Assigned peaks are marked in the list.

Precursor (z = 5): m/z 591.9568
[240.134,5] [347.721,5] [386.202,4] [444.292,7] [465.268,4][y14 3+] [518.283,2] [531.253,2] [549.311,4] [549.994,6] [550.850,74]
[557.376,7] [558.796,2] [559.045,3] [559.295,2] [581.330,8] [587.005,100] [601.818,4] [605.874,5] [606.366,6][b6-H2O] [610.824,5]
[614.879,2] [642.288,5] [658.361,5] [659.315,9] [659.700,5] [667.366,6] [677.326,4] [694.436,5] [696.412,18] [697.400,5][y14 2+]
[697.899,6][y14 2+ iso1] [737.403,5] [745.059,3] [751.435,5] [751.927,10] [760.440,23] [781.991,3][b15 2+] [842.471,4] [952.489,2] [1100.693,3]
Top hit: SIRIGPVKSGINIKVPAAGSAANIQPKRL (confidence 60%)
Measured neutral mass: 2954.748 Da

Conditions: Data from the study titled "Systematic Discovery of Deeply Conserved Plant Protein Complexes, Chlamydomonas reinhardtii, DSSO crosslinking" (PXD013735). Biological source: Chlamydomonas reinhardtii. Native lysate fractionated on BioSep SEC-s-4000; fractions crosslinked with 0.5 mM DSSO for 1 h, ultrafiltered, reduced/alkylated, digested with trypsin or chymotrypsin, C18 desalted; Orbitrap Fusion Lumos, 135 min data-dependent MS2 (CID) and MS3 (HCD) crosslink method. Sample details: run type: fraction series; strain: UTEX 90; material: whole-cell native extract; treatment: DSSO crosslinking (0.5 mM, 1 hour); extract: size exclusion chromatography fraction of native extract; fraction: SEC fraction 6. The protease used was chymotrypsin. Peptides were fragmented with CID and the spectra were recorded on Orbitrap Fusion Lumos.